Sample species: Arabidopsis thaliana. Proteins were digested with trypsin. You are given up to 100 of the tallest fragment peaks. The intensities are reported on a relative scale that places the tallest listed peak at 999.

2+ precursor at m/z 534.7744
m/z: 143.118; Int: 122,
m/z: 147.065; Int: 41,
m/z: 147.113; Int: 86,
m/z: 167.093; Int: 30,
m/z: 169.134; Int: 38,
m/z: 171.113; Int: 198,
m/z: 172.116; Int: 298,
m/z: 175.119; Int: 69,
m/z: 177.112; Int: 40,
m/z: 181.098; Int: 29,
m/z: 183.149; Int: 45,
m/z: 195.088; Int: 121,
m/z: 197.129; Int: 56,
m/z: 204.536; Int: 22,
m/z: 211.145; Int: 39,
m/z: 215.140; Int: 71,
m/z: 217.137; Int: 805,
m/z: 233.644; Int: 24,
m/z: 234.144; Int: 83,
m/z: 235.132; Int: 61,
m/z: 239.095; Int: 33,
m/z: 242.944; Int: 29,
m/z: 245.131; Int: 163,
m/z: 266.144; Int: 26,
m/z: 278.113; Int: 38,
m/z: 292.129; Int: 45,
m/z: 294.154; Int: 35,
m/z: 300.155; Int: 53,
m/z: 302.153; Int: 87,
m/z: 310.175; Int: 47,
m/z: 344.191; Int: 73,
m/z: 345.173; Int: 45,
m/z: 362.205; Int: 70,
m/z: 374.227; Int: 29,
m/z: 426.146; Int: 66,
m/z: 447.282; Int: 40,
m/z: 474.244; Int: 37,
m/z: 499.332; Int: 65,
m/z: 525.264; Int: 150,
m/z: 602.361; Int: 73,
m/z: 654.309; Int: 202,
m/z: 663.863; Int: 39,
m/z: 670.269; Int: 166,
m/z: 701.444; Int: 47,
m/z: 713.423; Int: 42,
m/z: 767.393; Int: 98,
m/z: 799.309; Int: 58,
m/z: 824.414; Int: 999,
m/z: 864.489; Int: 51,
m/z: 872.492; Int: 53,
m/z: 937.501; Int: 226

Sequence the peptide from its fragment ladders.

Since the precursor at m/z 534.7744 has charge 2+, its neutral mass is 1067.534 Da.

Beginning at water plus a proton (19.018), read the y ions from the C-terminus:
y1 147.113: +128.095 = K
y2 234.144: +87.031 = S
y3 362.205: +128.061 = Q
y4 525.264: +163.059 = Y
y5 654.309: +129.045 = E
y6 767.393: +113.084 = L/I
y7 824.414: +57.021 = G
y8 937.501: +113.087 = L/I
Spacing between the final y ion and MH+: 131.04 = M

b series, N-terminal end first, starting from the mass of a proton (1.007):
b2 245.131: +244.124 = a gap that could be F + P, or L/I + M
b3 302.153: +57.022 = G

The assignment is MLGLEYQSK, and calculation gives its mass as 1067.532 Da. The masses do not tell L from I, so that choice is not read from the ladders.

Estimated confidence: 99%
Annotation:
147.11 → y1
234.14 → y2
362.21 → y3
525.26 → y4
654.31 → y5
767.39 → y6
824.41 → y7
937.50 → y8
245.13 → b2
302.15 → b3
344.19 → y3-18
345.17 → y3-17
217.14 → a2
143.12 → int(LG-28)
171.11 → int(LG)
292.13 → int(YQ)
300.16 → int(GLE)